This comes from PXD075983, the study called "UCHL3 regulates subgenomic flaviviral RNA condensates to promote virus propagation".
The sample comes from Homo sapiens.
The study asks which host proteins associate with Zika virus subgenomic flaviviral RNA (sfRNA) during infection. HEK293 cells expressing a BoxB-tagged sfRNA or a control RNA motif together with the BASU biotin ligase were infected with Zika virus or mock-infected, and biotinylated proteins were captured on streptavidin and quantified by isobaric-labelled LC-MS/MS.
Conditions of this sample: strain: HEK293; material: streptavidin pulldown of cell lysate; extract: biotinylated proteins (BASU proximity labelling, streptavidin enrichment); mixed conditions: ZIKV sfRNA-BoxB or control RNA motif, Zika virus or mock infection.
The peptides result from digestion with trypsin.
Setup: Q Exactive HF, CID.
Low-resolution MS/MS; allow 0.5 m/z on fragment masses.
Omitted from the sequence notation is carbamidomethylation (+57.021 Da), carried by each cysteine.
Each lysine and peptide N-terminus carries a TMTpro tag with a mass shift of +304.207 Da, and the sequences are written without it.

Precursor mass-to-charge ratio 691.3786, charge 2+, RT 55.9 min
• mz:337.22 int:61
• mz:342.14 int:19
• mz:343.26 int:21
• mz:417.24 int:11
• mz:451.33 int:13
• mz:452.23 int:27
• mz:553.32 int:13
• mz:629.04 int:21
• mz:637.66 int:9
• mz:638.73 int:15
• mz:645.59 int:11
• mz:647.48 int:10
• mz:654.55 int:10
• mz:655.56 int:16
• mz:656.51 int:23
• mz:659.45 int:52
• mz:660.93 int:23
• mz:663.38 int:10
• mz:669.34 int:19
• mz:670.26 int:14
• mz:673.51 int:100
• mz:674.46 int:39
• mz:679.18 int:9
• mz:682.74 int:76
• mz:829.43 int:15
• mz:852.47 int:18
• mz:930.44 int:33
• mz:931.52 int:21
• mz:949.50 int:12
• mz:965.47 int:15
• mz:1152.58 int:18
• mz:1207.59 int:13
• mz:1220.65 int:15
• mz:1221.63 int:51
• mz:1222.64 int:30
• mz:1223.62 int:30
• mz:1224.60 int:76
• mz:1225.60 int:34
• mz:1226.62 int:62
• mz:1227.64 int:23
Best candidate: FTGNQIQNR
ID confidence: 98%
Formula: C53[13C]7H97N17[15N]2O18
Theoretical neutral mass: 1380.7435 Da
Intensity explained: 22%
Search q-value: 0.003
Taxon: Homo sapiens
Precursor neutral mass: 1380.743 Da
Matched peaks: 417.24 -> y3, 452.23 -> b1, 553.32 -> b2, 682.74 -> parent-H2O^2+, 829.43 -> y7, 852.47 -> b5, 930.44 -> y8, 931.52 -> y8 isotope, 965.47 -> b6, 1207.59 -> b8